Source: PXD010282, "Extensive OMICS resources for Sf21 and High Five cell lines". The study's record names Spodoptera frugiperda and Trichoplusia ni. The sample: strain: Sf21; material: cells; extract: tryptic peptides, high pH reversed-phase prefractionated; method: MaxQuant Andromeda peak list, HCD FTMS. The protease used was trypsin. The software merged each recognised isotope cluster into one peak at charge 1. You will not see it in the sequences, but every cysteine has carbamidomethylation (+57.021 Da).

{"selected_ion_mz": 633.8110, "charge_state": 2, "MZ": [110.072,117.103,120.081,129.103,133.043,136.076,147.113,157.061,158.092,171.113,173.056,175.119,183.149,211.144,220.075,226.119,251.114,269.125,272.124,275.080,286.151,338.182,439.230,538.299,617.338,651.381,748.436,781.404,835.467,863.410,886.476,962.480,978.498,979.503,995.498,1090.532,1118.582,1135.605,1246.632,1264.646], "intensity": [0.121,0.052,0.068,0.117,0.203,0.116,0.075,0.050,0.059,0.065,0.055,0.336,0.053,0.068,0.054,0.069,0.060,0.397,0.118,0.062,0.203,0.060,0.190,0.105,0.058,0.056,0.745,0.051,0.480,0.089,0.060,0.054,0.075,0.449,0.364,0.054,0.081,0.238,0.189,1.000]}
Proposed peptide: GDVCSPLVTYR (prob. 0.99)
Molecular formula: C54H87N15O18S
Mass error: +0.0 ppm
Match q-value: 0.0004
Observed mass: 1265.607 Da
Order taken from the database: G1-D2
Peak identities: 133.043 (imm. C(cam)), 136.076 (imm. Y), 158.092 (y1-NH3), 173.056 (b2), 175.119 (y1), 272.124 (b3), 338.182 (y2), 439.230 (y3), 538.299 (y4), 651.381 (y5), 748.436 (y6), 835.467 (y7), 995.498 (y8)